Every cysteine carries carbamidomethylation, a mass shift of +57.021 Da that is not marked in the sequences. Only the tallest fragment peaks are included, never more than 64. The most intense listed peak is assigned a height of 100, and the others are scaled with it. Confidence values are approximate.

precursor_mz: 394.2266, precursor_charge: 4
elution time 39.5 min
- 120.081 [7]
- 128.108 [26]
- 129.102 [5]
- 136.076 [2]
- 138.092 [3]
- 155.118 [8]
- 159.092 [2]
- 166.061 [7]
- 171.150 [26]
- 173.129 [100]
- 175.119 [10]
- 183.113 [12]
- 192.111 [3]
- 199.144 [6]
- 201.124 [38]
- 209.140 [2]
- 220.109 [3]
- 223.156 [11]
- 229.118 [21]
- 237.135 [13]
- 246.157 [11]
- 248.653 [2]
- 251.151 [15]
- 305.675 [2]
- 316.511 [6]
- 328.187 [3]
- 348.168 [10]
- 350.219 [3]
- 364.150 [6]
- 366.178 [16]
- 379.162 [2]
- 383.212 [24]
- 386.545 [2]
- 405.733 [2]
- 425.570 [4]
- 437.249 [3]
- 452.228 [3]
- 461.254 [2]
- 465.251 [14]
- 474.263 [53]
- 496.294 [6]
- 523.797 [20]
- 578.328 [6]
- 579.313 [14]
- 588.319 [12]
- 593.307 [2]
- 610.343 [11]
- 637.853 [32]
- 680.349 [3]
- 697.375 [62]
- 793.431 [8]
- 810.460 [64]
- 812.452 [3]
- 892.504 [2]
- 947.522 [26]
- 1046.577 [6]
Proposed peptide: VTVVEVHLSNIHAR [very strong, 99%]
Mods: none
Molecular formula: C69H116N22O20
Theoretical neutral mass: 1572.8736 Da
Precursor mass error: +2.3 ppm
Taxon: Brucella abortus
Stretches of unproven order: V1-T2
Marked peaks:
- 120.081 [7] [?]
- 128.108 [26] [?]
- 129.102 [5] [?]
- 136.076 [2] [?]
- 138.092 [3] [?]
- 155.118 [8] [?]
- 159.092 [2] [?]
- 166.061 [7] [?]
- 171.150 [26] [VV-CO internal]
- 173.129 [100] [a2]
- 175.119 [10] [y1]
- 183.113 [12] [b2-H2O]
- 192.111 [3] [y3++]
- 199.144 [6] [VV internal]
- 201.124 [38] [b2]
- 209.140 [2] [VH-CO internal]
- 220.109 [3] [?]
- 223.156 [11] [HL-CO internal]
- 229.118 [21] [VE internal]
- 237.135 [13] [VH internal]
- 246.157 [11] [y2]
- 248.653 [2] [y4++]
- 251.151 [15] [HL internal]
- 305.675 [2] [y5++]
- 316.511 [6] [y8+++]
- 328.187 [3] [VVE internal]
- 348.168 [10] [EVH-H2O internal]
- 350.219 [3] [VHL internal]
- 364.150 [6] [?]
- 366.178 [16] [EVH internal]
- 379.162 [2] [?]
- 383.212 [24] [y3]
- 386.545 [2] [?]
- 405.733 [2] [y7++]
- 425.570 [4] [y11+++]
- 437.249 [3] [VHLS internal]
- 452.228 [3] [HLSN internal]
- 461.254 [2] [?]
- 465.251 [14] [?]
- 474.263 [53] [y8++]
- 496.294 [6] [?]
- 523.797 [20] [y9++]
- 578.328 [6] [?]
- 579.313 [14] [y10-H2O++]
- 588.319 [12] [y10++]
- 593.307 [2] [?]
- 610.343 [11] [y5]
- 637.853 [32] [y11++]
- 680.349 [3] [y6-NH3]
- 697.375 [62] [y6]
- 793.431 [8] [y7-NH3]
- 810.460 [64] [y7]
- 812.452 [3] [?]
- 892.504 [2] [?]
- 947.522 [26] [y8]
- 1046.577 [6] [?]

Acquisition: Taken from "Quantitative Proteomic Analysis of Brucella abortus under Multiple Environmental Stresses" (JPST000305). The sample derives from Brucella abortus. Conditions of this sample: strain: 104-M; material: cells. Protease for the digest: trypsin. Instrument used: Q Exactive.